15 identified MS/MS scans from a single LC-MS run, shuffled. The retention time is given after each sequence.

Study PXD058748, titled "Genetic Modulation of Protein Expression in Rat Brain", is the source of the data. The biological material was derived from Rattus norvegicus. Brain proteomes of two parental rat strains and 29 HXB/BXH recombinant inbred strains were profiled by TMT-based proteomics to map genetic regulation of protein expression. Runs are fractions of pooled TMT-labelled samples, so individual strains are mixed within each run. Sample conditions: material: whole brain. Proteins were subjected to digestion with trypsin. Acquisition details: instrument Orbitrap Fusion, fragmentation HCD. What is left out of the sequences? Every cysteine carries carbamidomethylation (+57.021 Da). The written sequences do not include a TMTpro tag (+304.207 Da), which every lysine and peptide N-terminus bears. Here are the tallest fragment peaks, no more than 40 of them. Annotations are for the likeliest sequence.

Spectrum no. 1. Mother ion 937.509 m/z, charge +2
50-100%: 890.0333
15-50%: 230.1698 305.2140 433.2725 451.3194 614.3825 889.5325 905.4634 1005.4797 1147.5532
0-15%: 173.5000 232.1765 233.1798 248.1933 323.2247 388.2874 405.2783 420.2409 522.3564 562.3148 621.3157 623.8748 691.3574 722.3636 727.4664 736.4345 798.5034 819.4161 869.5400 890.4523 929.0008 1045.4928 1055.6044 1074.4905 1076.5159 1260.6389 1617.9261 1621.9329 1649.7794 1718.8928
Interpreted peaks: 451.32 = y1 +K | 614.38 = y2 +Y | 727.47 = y3 +L | 798.50 = y4 +A | 869.54 = y5 +A | 1055.60 = y7 +AD | 433.27 = b1 +Q | 562.31 = b2 +E | 691.36 = b3 +E | 819.42 = b4 +Q | 890.45 = b5 +A | 1005.48 = b6 +D | 1076.52 = b7 +A | 1147.55 = b8 +A | 1260.64 = b9 +L | 405.28 = a1 | 929.00 = p-NH3++ | 305.21 = cleaved tag
Proposed peptides: {"QEEQADAALYK": "99%"}
Recorded at 40.5 min

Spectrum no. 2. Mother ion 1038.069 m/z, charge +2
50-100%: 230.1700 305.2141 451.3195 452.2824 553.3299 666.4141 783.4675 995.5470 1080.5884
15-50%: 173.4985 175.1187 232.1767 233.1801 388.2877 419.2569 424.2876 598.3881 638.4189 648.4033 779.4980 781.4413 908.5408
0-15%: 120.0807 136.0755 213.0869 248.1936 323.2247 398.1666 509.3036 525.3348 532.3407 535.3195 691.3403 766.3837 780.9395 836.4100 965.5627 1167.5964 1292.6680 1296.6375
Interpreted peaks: 451.32 = y1 +K | 598.39 = y2 +F | 783.47 = y4 +GQ | 995.55 = y6 +PD | 1167.60 = y8 +GD | 1296.64 = y9 +E | 452.28 = b1 +F | 553.33 = b2 +T | 666.41 = b3 +I | 779.50 = b4 +L | 908.54 = b5 +E | 965.56 = b6 +G | 1080.59 = b7 +D | 1292.67 = b9 +PD | 535.32 = b2-H2O | 648.40 = b3-H2O | 424.29 = a1 | 525.33 = a2 | 638.42 = a3 | 213.09 = int DP | 398.17 = int PDGQ | 120.08 = imm. F | 305.21 = cleaved tag
Proposed peptides: {"FTILEGDPDGQFK": "99%"}
Recorded at 90.0 min

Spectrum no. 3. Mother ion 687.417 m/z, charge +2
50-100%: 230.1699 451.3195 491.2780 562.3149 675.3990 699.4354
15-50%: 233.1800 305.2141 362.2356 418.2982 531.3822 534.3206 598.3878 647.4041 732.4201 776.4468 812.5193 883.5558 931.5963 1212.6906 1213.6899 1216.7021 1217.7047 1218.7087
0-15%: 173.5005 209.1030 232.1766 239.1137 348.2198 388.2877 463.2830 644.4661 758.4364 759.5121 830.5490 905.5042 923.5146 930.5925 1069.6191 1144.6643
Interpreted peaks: 451.32 = y1 +K | 598.39 = y2 +F | 699.44 = y3 +T | 812.52 = y4 +I | 883.56 = y5 +A | 362.24 = b1 +G | 491.28 = b2 +E | 562.31 = b3 +A | 675.40 = b4 +I | 776.45 = b5 +T | 923.51 = b6 +F | 758.44 = b5-H2O | 905.50 = b6-H2O | 463.28 = a2 | 534.32 = a3 | 647.40 = a4 | 305.21 = cleaved tag
Proposed peptides: {"GEAITFK": "99%"}
Recorded at 51.0 min

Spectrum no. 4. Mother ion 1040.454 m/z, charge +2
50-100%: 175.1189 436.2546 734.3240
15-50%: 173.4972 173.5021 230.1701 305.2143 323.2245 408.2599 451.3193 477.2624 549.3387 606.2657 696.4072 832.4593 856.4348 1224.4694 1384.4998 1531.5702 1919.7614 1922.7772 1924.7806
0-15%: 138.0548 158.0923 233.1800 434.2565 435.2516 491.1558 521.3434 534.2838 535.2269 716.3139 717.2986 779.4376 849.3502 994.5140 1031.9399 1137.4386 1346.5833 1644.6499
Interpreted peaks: 175.12 = y1 +R | 535.23 = y4 +CAE | 606.27 = y5 +A | 734.32 = y6 +Q | 849.35 = y7 +D | 1137.44 = y9 +CQ | 1224.47 = y10 +S | 1384.50 = y11 +C | 1531.57 = y12 +F | 1644.65 = y13 +L | 436.25 = b1 +M | 549.34 = b2 +L | 696.41 = b3 +F | 856.43 = b4 +C | 1346.58 = b8 | 158.09 = y1-NH3 | 716.31 = y6-H2O | 717.30 = y6-NH3 | 408.26 = a1 | 521.34 = a2 | 1031.94 = p-NH3++ | 491.16 = int SCQD | 305.21 = cleaved tag
Proposed peptides: {"MLFCSCQDQACAER": "99%"}
Recorded at 49.8 min

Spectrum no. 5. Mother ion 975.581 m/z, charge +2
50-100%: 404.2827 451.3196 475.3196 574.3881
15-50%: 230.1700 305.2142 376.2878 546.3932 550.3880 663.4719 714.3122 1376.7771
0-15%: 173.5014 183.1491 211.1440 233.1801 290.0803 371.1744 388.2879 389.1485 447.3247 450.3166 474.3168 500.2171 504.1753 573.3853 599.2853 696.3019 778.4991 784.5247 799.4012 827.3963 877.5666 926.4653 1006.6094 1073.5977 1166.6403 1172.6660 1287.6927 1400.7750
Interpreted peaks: 451.32 = y1 +K | 550.39 = y2 +V | 663.47 = y3 +L | 778.50 = y4 +D | 877.57 = y5 +V | 1006.61 = y6 +E | 1166.64 = y7 +C | 1376.78 = y9 +PL | 404.28 = b1 +V | 475.32 = b2 +A | 574.39 = b3 +V | 784.52 = b5 +PL | 1073.60 = b7 +CE | 1172.67 = b8 +V | 1287.69 = b9 +D | 1400.78 = b10 +L | 376.29 = a1 | 447.32 = a2 | 546.39 = a3 | 183.15 = int PL-CO | 211.14 = int PL | 290.08 = int CE | 371.17 = int PLC | 389.15 = int CEV | 500.22 = int PLCE | 504.18 = int CEVD | 599.29 = int PLCEV | 714.31 = int PLCEVD | 305.21 = cleaved tag
Proposed peptides: {"VAVPLCEVDLVK": "99%"}
Recorded at 92.1 min

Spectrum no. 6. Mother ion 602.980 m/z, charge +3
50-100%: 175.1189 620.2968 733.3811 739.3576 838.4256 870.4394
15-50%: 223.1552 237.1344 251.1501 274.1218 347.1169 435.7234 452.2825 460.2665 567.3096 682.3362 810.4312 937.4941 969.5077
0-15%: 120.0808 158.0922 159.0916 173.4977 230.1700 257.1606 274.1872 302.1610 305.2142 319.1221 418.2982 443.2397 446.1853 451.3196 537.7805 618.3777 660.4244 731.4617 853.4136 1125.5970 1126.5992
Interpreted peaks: 175.12 = y1 +R | 274.19 = y2 +V | 460.27 = y3 +W | 620.30 = y4 +C | 733.38 = y5 +L | 870.44 = y6 +H | 435.72 = y6++ | 969.51 = y7 +V | 1125.60 = y9 +GV | 452.28 = b1 +F | 567.31 = b2 +D | 682.34 = b3 +D | 739.36 = b4 +G | 838.43 = b5 +V | 937.49 = b6 +V | 537.78 = b7++ +H | 158.09 = y1-NH3 | 257.16 = y2-NH3 | 443.24 = y3-NH3 | 853.41 = y6-NH3 | 810.43 = a5 | 223.16 = int HL-CO | 237.13 = int VH | 251.15 = int HL | 274.12 = int LC | 319.12 = int CW-CO | 347.12 = int CW | 446.19 = int CWV | 120.08 = imm. F | 159.09 = imm. W | 305.21 = cleaved tag | 1126.60 = y9 isotope
Proposed peptides: {"FDDGVVHLCWVR": "99%"}
Recorded at 83.8 min

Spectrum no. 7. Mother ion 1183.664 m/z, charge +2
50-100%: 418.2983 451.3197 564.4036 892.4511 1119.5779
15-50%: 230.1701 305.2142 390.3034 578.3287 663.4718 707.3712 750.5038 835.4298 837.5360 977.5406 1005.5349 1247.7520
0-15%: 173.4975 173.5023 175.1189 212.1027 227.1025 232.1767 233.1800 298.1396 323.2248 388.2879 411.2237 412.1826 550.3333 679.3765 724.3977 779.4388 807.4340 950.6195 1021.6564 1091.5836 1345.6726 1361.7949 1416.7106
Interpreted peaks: 451.32 = y1 +K | 564.40 = y2 +I | 663.47 = y3 +V | 750.50 = y4 +S | 837.54 = y5 +S | 950.62 = y6 +L | 1021.66 = y7 +A | 1247.75 = y9 +PE | 1361.79 = y10 +N | 418.30 = b1 +L | 578.33 = b2 +C | 707.37 = b3 +E | 835.43 = b4 +Q | 892.45 = b5 +G | 1005.53 = b6 +I | 1119.58 = b7 +N | 1345.67 = b9 +PE | 1416.71 = b10 +A | 390.30 = a1 | 550.33 = a2 | 679.38 = a3 | 807.43 = a4 | 977.54 = a6 | 1091.58 = a7 | 212.10 = int NP | 227.10 = int PE | 298.14 = int PEA | 411.22 = int PEAL | 412.18 = int NPEA | 305.21 = cleaved tag
Proposed peptides: {"LCEQGINPEALSSVIK": "99%"}
Recorded at 92.2 min

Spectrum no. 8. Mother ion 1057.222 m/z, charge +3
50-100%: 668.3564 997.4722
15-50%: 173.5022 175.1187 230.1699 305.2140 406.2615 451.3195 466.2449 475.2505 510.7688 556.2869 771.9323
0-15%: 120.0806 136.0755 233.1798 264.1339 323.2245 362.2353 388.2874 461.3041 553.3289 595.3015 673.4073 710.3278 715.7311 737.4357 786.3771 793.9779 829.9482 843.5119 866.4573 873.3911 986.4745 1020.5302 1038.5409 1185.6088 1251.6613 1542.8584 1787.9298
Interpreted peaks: 175.12 = y1 +R | 556.29 = y4 +YAF | 786.38 = y6 +TE | 997.47 = y8 +PN | 1542.86 = y10 +LK | 771.93 = y10++ | 1251.66 = y19++ | 406.26 = b1 +T | 553.33 = b2 +F | 668.36 = b3 +D | 866.46 = b5 +PT | 1038.54 = b7 +TA | 1185.61 = b8 +F | 1020.53 = b7-H2O | 475.25 = int FVVE | 120.08 = imm. F | 136.08 = imm. Y | 305.21 = cleaved tag
Proposed peptides: {"TFDPTTAFVVEDLKPNTEYAFR": "90%"}
Recorded at 94.1 min

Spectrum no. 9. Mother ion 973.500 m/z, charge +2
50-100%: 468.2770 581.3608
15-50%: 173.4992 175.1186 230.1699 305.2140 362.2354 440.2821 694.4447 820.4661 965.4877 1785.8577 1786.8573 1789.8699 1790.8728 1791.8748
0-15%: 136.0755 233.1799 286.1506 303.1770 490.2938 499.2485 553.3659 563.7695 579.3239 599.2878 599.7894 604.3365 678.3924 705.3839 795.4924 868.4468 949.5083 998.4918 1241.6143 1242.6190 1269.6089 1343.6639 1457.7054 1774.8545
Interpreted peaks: 175.12 = y1 +R | 303.18 = y2 +Q | 579.32 = y4 +YI | 678.39 = y5 +V | 820.47 = y7 +AA | 949.51 = y8 +E | 1241.61 = y10 +YE | 362.24 = b1 +G | 490.29 = b2 +Q | 604.34 = b3 +N | 705.38 = b4 +T | 868.45 = b5 +Y | 286.15 = y2-NH3 | 136.08 = imm. Y | 305.21 = cleaved tag | 1242.62 = y10 isotope
Proposed peptides: {"GQNTYEEAAVYIQR": "99%"}
Recorded at 53.7 min

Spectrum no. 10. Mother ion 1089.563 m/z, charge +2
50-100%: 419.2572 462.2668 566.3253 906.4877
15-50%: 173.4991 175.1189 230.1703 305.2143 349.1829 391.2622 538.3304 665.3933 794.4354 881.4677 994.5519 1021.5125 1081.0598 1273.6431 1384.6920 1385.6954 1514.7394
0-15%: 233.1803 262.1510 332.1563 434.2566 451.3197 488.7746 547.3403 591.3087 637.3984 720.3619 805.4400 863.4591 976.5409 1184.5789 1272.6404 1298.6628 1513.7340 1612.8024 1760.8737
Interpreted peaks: 175.12 = y1 +R | 262.15 = y2 +S | 349.18 = y3 +S | 462.27 = y4 +L | 591.31 = y5 +E | 805.44 = y7 +TL | 906.49 = y8 +T | 1021.51 = y9 +D | 1184.58 = y10 +Y | 1384.69 = y12 +SL | 1513.73 = y13 +E | 1612.80 = y14 +V | 419.26 = b1 +N | 566.33 = b2 +F | 665.39 = b3 +V | 794.44 = b4 +E | 881.47 = b5 +S | 994.55 = b6 +L | 1272.64 = b8 +YD | 332.16 = y3-NH3 | 863.46 = b5-H2O | 976.54 = b6-H2O | 391.26 = a1 | 538.33 = a2 | 637.40 = a3 | 1081.06 = p-NH3++ | 305.21 = cleaved tag | 1273.64 = b8 isotope
Proposed peptides: {"NFVESLYDTTLELSSR": "99%"}
Recorded at 99.0 min

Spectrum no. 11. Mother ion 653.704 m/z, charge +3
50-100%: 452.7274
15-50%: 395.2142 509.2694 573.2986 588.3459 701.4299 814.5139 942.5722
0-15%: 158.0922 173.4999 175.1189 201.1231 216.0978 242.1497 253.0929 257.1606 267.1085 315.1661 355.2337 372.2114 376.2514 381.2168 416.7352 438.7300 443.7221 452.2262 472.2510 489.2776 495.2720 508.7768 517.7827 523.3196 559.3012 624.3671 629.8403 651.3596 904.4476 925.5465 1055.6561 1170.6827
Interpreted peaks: 175.12 = y1 +R | 489.28 = y4 +SQV | 588.35 = y5 +V | 701.43 = y6 +L | 814.51 = y7 +L | 942.57 = y8 +Q | 1055.66 = y9 +L | 1170.68 = y10 +D | 376.25 = b1 +A | 523.32 = b2 +F | 395.21 = b4++ +EH | 904.45 = b5 +D | 452.73 = b5++ | 509.27 = b6++ +L | 573.30 = b7++ +Q | 629.84 = b8++ +L | 158.09 = y1-NH3 | 257.16 = y2-NH3 | 472.25 = y4-NH3 | 925.55 = y8-NH3 | 443.72 = b5-H2O++ | 624.37 = a3 | 216.10 = int SQ | 242.15 = int LQ | 253.09 = int HD | 267.11 = int EH | 315.17 = int VSQ | 355.23 = int LQL
Proposed peptides: {"AFEHDLQLLVSQVR": "99%"}
Recorded at 95.7 min

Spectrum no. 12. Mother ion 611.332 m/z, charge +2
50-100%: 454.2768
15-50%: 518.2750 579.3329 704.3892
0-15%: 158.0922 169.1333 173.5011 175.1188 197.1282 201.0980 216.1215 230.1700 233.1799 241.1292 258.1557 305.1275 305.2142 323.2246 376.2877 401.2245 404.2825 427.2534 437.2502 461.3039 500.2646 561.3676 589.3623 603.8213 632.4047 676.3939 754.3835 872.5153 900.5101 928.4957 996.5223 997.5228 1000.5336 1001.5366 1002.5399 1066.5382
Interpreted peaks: 175.12 = y1 +R | 518.28 = y4 +PVM(ox) | 404.28 = b1 +V | 461.30 = b2 +G | 589.36 = b3 +Q | 704.39 = b4 +D | 900.51 = b6 +PV | 158.09 = y1-NH3 | 258.16 = y2-CH4SO | 305.13 = y2-NH3 | 454.28 = y4-CH4SO | 500.26 = y4-H2O | 754.38 = y7-CH4SO | 376.29 = a1 | 561.37 = a3 | 676.39 = a4 | 872.52 = a6 | 579.33 = p-CH4SO++ | 305.21 = cleaved tag
Proposed peptides: {"VGQDPVM(ox)R": "99%"}
Recorded at 21.0 min

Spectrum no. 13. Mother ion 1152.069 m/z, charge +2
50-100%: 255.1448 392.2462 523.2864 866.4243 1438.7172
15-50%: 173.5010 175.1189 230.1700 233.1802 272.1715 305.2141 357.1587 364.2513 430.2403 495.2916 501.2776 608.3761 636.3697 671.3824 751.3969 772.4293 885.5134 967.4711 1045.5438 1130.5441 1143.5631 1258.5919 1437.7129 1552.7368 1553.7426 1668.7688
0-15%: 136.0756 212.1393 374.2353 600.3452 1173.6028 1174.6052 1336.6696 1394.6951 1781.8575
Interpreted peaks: 175.12 = y1 +R | 272.17 = y2 +P | 430.24 = y4 +GT | 501.28 = y5 +A | 600.35 = y6 +V | 671.38 = y7 +A | 772.43 = y8 +T | 885.51 = y9 +L | 1045.54 = y10 +C | 1173.60 = y11 +Q | 1336.67 = y12 +Y | 1437.71 = y13 +T | 1552.74 = y14 +D | 392.25 = b1 +S | 523.29 = b2 +M | 636.37 = b3 +I | 751.40 = b4 +D | 866.42 = b5 +D | 967.47 = b6 +T | 1130.54 = b7 +Y | 1258.59 = b8 +Q | 255.14 = y2-NH3 | 364.25 = a1 | 495.29 = a2 | 608.38 = a3 | 1143.56 = p-NH3++ | 136.08 = imm. Y | 305.21 = cleaved tag | 1174.61 = y11 isotope | 1553.74 = y14 isotope
Proposed peptides: {"SMIDDTYQCLTAVAGTPR": "99%"}
Recorded at 90.2 min

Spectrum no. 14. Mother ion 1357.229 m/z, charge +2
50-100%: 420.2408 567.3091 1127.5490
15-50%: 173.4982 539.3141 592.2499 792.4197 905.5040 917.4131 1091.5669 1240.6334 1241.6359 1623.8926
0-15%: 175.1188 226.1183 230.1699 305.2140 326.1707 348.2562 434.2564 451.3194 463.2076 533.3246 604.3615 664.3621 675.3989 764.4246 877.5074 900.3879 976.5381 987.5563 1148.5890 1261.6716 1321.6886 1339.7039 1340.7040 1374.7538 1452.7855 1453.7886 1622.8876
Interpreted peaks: 175.12 = y1 +R | 463.21 = y3 +QC | 592.25 = y4 +E | 917.41 = y7 +PVE | 1127.55 = y9 +PL | 1240.63 = y10 +I | 1339.70 = y11 +V | 1452.79 = y12 +L | 1622.89 = y14 +GL | 420.24 = b1 +D | 567.31 = b2 +F | 664.36 = b3 +P | 792.42 = b4 +Q | 905.50 = b5 +L | 976.54 = b6 +A | 1091.57 = b7 +D | 1148.59 = b8 +G | 1261.67 = b9 +L | 1374.75 = b10 +L | 900.39 = y7-NH3 | 1321.69 = y11-H2O | 539.31 = a2 | 764.42 = a4 | 877.51 = a5 | 226.12 = int PQ | 326.17 = int PVE | 305.21 = cleaved tag | 1241.64 = y10 isotope | 1340.70 = y11 isotope | 1453.79 = y12 isotope | 1623.89 = y14 isotope
Proposed peptides: {"DFPQLADGLLVIPLPVEEQCR": "99%"}
Recorded at 100.7 min

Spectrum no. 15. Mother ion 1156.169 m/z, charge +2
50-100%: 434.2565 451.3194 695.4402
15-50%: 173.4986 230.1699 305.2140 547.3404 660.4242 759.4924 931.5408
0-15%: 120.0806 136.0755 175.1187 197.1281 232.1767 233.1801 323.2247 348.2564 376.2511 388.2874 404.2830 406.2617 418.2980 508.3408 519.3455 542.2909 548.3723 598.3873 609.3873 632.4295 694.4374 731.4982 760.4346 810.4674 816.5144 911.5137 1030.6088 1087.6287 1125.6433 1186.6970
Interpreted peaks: 451.32 = y1 +K | 598.39 = y2 +F | 695.44 = y3 +P | 810.47 = y4 +D | 911.51 = y5 +T | 1125.64 = y7 +TI | 434.26 = b1 +E | 547.34 = b2 +I | 660.42 = b3 +L | 759.49 = b4 +V | 816.51 = b5 +G | 931.54 = b6 +D | 1030.61 = b7 +V | 1087.63 = b8 +G | 1186.70 = b9 +V | 406.26 = a1 | 519.35 = a2 | 632.43 = a3 | 731.50 = a4 | 120.08 = imm. F | 305.21 = cleaved tag
Proposed peptides: {"EILVGDVGVTITDPFK": "99%"}
Recorded at 96.7 min